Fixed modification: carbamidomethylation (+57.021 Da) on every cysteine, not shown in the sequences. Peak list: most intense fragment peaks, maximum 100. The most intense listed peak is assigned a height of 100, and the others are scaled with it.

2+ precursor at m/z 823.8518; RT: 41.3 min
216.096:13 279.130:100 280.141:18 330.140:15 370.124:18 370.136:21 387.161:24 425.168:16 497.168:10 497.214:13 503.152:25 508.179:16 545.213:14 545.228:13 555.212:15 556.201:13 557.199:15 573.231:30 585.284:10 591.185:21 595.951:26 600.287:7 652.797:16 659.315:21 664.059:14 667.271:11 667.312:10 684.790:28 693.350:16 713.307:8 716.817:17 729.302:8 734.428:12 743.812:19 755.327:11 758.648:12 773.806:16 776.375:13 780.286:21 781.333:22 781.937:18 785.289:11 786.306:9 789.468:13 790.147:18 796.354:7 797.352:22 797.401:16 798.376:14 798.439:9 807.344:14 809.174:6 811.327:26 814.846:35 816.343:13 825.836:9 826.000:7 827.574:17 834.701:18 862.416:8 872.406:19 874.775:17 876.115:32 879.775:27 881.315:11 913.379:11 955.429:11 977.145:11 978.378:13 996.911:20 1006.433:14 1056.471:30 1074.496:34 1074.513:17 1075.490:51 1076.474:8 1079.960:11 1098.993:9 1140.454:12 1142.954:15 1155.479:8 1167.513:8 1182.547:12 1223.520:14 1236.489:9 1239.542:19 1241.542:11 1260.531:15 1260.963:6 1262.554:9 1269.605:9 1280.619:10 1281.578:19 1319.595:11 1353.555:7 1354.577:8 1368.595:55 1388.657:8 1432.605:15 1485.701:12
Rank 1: SQNGGEPDFHAVEPY (near certain, 99%)
Chemical formula: C72H99N19O26; Calculated monoisotopic mass: 1645.7009 Da; Explained intensity: 30%; Backbone bonds with an ion: 8 of 14; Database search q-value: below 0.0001; Source protein: Signal transducer and activator of transcription 1-alpha/beta (STAT1, P42224); Position in protein: 620-634; Protein's organism: Homo sapiens; Precursor neutral mass: 1645.689 Da; Cleavage: one end was not made by the enzyme
Annotation: 216.096 b2 | 279.130 y2 | 330.140 b3 | 370.136 b4-NH3 | 387.161 b4 | 497.214 int(PDFH) | 545.228 a6 | 555.212 b6-H2O | 556.201 b6-NH3 | 573.231 b6 | 684.790 b13++ | 814.846 p-H2O++ | 862.416 y7 | 1056.471 y9-H2O | 1074.496 y9 | 1140.454 b11 | 1239.542 b12 | 1260.531 y11 | 1368.595 b13

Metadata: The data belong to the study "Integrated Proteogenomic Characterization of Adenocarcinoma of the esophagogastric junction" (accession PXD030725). The origin of the sample is Homo sapiens. Digestion of the proteins employed trypsin. Which instrument? autoflex.